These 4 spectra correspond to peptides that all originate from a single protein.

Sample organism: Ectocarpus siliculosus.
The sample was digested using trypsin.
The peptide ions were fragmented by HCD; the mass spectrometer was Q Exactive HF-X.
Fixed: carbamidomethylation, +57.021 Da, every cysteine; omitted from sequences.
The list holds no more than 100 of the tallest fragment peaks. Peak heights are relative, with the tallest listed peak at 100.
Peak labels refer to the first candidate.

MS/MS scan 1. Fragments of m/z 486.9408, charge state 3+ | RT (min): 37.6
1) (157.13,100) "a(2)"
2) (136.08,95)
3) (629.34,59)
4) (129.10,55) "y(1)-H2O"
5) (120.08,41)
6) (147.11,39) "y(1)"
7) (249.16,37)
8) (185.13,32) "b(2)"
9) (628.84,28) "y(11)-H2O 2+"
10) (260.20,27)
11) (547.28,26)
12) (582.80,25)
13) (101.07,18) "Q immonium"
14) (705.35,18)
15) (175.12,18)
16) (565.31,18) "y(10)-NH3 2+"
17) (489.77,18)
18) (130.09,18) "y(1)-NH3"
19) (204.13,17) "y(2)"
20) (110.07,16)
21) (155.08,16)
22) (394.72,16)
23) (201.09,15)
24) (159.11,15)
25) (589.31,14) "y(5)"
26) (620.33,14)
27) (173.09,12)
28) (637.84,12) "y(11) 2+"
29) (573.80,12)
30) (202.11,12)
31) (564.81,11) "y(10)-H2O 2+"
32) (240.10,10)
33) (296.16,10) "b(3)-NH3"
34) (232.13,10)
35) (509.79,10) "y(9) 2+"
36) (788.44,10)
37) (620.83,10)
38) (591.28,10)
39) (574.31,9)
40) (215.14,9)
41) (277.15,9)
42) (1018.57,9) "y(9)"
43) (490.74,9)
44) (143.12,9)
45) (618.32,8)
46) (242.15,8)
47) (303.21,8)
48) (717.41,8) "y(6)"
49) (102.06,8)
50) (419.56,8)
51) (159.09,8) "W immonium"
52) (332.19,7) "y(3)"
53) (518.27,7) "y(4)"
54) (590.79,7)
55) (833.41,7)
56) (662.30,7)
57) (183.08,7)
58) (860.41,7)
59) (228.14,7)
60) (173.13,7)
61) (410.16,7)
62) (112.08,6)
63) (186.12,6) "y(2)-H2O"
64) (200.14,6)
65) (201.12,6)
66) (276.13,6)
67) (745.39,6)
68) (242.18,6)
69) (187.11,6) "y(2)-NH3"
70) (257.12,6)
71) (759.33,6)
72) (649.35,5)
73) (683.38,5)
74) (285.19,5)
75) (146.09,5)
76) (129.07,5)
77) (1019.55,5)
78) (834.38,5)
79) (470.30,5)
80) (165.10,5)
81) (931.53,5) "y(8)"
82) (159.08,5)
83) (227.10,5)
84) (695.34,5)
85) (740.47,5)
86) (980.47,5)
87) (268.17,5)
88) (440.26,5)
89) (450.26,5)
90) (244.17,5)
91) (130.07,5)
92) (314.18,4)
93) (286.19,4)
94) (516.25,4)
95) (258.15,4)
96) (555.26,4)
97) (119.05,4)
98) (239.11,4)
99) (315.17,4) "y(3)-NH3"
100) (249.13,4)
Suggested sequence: ALQQSTLKAWQGK (confident, 99%)
Another precursor seems to contribute: YLAEFQSAEDRK, charge 3, m/z 486.24; its peaks: b(2) 277.15, y(2) 303.21, y(4) 547.28, y(5) 618.32, y(6) 705.35, y(7) 833.41

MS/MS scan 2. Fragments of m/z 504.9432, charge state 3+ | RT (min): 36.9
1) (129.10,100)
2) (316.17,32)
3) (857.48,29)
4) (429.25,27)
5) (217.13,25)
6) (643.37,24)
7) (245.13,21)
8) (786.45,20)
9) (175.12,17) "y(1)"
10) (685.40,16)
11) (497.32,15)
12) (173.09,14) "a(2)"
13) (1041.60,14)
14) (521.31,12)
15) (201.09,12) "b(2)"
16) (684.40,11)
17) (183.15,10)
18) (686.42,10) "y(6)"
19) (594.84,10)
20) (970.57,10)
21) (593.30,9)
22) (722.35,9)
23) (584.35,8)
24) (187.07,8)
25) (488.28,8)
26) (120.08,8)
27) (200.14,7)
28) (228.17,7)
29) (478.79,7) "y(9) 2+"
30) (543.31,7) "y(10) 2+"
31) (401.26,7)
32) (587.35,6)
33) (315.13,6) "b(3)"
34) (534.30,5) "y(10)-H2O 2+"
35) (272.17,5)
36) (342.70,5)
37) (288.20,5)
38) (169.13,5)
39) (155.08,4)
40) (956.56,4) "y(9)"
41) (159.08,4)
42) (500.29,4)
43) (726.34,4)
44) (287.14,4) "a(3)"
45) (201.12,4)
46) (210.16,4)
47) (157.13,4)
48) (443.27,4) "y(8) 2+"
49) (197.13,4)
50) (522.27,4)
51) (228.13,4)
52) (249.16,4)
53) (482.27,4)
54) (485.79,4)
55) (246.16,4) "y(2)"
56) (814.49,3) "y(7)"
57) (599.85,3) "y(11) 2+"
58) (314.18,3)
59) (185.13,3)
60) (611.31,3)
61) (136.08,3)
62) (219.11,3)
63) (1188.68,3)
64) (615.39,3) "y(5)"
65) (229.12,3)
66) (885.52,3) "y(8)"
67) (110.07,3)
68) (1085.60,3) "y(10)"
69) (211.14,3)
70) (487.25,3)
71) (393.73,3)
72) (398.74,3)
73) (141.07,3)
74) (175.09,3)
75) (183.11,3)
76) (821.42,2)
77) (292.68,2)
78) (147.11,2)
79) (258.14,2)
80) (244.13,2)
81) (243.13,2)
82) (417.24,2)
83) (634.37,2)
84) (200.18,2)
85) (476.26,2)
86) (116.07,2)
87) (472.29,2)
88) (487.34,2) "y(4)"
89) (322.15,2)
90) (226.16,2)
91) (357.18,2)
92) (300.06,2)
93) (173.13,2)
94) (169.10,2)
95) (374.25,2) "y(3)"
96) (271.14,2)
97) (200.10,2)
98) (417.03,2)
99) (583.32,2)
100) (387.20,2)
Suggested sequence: AENLEAAQAQLKAR (confident, 99%)
Another precursor seems to contribute: KVPFAIATTSPKPR, charge 3, m/z 504.97; its peaks: b(2) 228.17, y(2) 272.17, b(4) 472.29, y(4) 497.32, y(5) 584.35, y(6) 685.40, y(7) 786.45, y(8) 857.48, y(9) 970.57, y(10) 1041.60, y(11) 1188.68

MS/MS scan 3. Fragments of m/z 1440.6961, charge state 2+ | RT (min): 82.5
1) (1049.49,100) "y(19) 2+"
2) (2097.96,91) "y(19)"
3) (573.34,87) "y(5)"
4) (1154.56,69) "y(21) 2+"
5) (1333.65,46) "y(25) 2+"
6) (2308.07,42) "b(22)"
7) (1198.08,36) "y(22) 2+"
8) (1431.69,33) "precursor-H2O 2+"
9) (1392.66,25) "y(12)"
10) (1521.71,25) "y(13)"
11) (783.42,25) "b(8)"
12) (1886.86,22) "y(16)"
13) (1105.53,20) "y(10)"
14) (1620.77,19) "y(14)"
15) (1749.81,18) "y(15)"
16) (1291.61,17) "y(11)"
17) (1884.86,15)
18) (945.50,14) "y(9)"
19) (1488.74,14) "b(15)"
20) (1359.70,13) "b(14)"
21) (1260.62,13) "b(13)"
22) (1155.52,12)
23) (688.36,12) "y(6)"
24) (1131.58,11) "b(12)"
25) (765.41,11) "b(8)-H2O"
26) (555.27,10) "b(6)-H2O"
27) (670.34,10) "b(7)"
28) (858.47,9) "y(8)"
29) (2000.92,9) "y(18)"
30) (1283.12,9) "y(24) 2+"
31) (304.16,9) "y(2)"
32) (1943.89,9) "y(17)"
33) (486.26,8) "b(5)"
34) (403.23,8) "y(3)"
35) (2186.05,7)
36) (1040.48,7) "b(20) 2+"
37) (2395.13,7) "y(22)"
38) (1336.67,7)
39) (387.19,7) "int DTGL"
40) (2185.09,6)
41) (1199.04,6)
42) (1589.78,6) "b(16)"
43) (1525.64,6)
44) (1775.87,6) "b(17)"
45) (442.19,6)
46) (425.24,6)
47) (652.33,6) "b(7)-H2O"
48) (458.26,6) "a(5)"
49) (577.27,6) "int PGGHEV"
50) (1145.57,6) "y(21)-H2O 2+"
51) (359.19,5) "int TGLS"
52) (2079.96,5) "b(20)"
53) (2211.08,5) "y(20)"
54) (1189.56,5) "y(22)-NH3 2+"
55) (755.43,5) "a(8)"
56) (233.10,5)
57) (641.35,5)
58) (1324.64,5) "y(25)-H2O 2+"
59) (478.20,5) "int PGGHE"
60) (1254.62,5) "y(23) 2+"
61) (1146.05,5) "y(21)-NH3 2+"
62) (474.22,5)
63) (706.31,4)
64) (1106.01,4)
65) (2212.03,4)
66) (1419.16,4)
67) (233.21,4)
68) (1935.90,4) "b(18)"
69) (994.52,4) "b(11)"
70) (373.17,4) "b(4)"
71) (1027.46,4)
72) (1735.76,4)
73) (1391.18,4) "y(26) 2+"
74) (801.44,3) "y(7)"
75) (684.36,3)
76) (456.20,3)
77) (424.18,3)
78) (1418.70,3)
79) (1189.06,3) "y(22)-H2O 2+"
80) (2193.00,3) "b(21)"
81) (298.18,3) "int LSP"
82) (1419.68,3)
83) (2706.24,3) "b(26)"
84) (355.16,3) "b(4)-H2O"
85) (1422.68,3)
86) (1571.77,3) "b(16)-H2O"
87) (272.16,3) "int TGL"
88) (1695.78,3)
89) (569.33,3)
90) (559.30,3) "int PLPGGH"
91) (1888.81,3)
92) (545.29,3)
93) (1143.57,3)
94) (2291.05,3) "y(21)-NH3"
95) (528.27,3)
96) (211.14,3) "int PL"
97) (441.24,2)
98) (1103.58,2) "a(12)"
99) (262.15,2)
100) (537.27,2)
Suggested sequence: VDTGLSPLPGGHEVETWCSGLDGLVER (confident, 99%)

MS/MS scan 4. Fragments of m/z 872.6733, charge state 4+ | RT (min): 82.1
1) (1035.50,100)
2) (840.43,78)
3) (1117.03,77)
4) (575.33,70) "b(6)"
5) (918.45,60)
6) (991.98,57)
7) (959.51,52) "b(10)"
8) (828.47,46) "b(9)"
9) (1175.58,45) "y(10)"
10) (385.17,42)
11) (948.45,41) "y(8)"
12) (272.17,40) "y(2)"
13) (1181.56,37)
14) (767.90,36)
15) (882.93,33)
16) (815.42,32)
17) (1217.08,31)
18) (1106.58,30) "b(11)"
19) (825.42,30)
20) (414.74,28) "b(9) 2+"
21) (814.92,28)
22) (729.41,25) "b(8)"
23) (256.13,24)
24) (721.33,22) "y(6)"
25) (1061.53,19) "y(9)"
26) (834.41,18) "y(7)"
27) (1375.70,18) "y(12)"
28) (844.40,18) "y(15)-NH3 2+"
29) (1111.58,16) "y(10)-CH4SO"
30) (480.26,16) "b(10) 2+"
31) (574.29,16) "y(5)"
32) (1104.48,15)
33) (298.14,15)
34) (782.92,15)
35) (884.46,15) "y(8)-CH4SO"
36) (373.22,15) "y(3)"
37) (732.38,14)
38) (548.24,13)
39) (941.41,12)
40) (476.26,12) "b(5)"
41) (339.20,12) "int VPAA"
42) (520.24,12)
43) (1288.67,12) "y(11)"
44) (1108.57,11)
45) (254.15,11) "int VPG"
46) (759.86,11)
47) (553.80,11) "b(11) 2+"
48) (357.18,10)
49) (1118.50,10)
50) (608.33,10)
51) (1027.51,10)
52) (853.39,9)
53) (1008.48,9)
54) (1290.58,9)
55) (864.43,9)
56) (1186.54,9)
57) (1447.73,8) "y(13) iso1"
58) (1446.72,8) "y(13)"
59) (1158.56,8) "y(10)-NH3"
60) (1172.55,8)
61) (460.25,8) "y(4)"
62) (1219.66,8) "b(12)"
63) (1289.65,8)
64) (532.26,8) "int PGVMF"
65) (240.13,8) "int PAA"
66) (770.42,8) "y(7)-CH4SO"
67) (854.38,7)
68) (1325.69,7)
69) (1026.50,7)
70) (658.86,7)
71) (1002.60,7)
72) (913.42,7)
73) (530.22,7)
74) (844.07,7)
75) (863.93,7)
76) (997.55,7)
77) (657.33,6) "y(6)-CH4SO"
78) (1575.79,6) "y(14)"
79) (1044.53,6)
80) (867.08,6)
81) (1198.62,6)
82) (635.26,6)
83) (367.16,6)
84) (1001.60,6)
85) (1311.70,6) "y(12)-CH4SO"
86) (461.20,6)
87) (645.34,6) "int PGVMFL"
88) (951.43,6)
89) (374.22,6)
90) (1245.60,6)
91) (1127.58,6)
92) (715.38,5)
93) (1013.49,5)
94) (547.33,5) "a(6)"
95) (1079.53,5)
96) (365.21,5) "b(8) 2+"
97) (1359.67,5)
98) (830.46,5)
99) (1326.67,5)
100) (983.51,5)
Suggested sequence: HVPAAVPGVMFLSGGM(ox)SEEEASINLNLM(ox)NSTPR (confident, 99%)

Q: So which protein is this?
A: Fructose-bisphosphate aldolase (FBA1, D7FNZ9).

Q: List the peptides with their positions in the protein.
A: VDTGLSPLPGGHEVETWCSGLDGLVER (142-168), HVPAAVPGVMFLSGGMSEEEASINLNLMNSTPR (295-327), ALQQSTLKAWQGK (340-352), AENLEAAQAQLKAR (353-366).

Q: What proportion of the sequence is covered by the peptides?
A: 87 of its 397 residues (22%).